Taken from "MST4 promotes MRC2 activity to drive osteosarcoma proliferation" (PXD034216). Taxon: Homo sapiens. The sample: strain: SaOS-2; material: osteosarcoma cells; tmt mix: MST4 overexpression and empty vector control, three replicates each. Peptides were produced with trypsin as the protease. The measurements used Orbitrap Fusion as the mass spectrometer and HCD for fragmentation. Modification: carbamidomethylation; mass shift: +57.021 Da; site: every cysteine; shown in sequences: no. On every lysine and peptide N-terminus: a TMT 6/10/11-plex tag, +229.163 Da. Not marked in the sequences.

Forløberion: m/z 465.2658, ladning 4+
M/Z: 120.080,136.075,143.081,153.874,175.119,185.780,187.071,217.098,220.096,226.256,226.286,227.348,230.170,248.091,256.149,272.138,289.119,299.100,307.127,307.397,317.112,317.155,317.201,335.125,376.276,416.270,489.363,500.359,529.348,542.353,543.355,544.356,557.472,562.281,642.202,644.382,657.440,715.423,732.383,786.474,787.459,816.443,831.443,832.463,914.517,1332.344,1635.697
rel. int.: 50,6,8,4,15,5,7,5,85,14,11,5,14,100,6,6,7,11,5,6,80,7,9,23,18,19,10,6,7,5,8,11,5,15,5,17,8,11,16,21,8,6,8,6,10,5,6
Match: SVLDAAQIVGLNCLR, very strong
PTMs: only the fixed ones | Mass error: -0.2 ppm | Explained intensity: 19% | Bonds covered: 10 of 14 | Species: Homo sapiens | Stretches of unproven order: A6-Q7, G10-L11, N12-L14
Peak annotations: [(416.270, "b2"), (644.382, "b4"), (732.383, "y6"), (175.119, "y1"), (562.281, "y4"), (230.170, "cleaved tag"), (715.423, "b5"), (914.517, "b7"), (317.201, "b1"), (831.443, "y7"), (529.348, "b3")]